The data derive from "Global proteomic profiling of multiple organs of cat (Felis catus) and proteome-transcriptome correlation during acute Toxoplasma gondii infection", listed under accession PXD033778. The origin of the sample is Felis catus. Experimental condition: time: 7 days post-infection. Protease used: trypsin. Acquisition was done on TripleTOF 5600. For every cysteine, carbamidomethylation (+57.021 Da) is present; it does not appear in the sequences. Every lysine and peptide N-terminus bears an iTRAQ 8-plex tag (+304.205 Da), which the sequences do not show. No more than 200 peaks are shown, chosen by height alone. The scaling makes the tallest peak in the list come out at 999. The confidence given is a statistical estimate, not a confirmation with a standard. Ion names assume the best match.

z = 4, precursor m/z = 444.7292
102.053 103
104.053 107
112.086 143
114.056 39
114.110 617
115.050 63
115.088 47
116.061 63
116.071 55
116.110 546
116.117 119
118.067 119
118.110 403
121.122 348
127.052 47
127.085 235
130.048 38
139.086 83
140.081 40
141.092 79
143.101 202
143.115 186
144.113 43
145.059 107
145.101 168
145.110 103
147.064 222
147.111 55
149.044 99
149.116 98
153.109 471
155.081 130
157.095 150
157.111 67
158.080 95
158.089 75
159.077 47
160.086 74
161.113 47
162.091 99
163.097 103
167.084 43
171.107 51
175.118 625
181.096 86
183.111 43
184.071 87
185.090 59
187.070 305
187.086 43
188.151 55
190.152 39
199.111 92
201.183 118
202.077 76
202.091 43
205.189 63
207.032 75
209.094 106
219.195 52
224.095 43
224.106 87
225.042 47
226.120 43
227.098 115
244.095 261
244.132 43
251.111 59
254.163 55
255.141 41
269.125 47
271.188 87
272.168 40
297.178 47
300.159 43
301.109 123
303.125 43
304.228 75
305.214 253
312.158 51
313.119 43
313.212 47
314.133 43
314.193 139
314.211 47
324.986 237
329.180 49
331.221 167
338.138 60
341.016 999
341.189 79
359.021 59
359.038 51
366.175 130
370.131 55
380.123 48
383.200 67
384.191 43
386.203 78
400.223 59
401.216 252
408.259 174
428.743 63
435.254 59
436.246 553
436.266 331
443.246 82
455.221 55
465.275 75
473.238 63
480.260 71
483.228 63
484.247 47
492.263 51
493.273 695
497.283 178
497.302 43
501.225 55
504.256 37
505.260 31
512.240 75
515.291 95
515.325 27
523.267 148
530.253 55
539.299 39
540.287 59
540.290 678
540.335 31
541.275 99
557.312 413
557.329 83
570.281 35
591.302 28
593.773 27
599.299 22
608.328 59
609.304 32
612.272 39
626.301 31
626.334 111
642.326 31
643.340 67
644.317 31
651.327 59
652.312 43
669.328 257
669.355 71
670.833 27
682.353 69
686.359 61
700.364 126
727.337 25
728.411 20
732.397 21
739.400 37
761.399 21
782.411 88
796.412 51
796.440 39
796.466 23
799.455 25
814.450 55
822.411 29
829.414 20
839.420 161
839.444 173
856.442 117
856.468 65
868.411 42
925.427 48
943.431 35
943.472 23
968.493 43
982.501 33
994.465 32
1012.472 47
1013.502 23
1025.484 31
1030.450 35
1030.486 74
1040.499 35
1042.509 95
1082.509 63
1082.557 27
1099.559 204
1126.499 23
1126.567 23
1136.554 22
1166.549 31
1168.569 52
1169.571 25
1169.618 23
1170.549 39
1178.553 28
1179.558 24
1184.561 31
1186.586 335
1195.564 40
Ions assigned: 102.053 (imm. E); 104.053 (imm. M); 112.086 (imm. R-NH3); 114.110 (tag reporter); 116.110 (tag reporter); 116.117 (tag reporter); 118.110 (tag reporter); 121.122 (tag reporter); 175.118 (y1+); 244.095 (int GGE); 305.214 (whole tag); 313.212 (y2-H2O+); 314.193 (y2-NH3+); 329.180 (y8+++); 331.221 (y2+); 383.200 (int PER); 400.223 (y6++); 408.259 (a1+); 428.743 (y7++); 436.246 (b1+); 465.275 (a2+); 484.247 (y8-H2O++); 493.273 (b2+); 539.299 (y4-H2O+); 540.290 (y4-NH3+); 541.275 (y10-H2O++); 557.312 (y4+); 642.326 (y12++); 669.328 (y5-NH3+); 670.833 (y13++); 686.359 (y5+); 782.411 (y6-NH3+); 799.455 (y6+); 839.444 (y7-NH3+); 856.468 (y7+); 968.493 (y8-NH3+); 1025.484 (y9-NH3+); 1042.509 (y9+); 1082.509 (y10-NH3+); 1099.559 (y10+); 1168.569 (y11-H2O+); 1169.571 (y11-H2O+ M+1); 1186.586 (y11+)
Best candidate: MGPSGGEGLEPERR (0.99)
Bond coverage: 12 of 13
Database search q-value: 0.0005
Protein's organism: Felis catus
Neutral mass: 1774.888 Da
Order not shown by the fragments: P11-E12